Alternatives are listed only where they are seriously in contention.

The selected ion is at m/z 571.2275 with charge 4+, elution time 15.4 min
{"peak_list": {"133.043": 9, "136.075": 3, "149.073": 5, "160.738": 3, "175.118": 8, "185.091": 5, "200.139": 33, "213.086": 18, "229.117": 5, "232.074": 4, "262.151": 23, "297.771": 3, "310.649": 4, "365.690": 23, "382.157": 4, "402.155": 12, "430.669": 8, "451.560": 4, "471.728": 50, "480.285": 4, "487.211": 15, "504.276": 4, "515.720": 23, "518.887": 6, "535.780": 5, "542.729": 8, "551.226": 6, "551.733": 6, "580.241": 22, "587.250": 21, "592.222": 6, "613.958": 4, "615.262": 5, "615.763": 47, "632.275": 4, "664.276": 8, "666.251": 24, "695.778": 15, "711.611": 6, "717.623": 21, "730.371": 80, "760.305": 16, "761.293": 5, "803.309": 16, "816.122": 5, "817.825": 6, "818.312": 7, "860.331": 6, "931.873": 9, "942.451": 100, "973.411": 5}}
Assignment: MC(cam)KDLDEC(cam)AEGLH(cam)DC(cam)ESR
ID confidence: favoured
Next best: MC(cam)KDLDEC(cam)AE(cam)GLHDC(cam)ESR (outside chance)
Marked peaks, assuming the first: 133.043 is C(cam) immonium | 175.118 is y1 | 262.151 is y2 | 382.157 is b6²⁺ | 402.155 is b3-H2O | 430.669 is y6²⁺ | 487.211 is y7²⁺ | 515.720 is y8²⁺ | 551.226 is y4 | 580.241 is y9²⁺ | 615.763 is y10²⁺ | 664.276 is y16³⁺ | 666.251 is y5 | 695.778 is y11²⁺ | 717.623 is y17³⁺ | 760.305 is y12²⁺ | 817.825 is y13²⁺ | 860.331 is y6 | 931.873 is y15²⁺ | 973.411 is y7

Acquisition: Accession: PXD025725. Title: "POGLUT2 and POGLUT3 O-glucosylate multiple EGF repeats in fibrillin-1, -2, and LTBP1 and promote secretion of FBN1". The biological source of the sample is Homo sapiens. Digestion: trypsin. Instrument used: Q Exactive. Fragmentation used: HCD.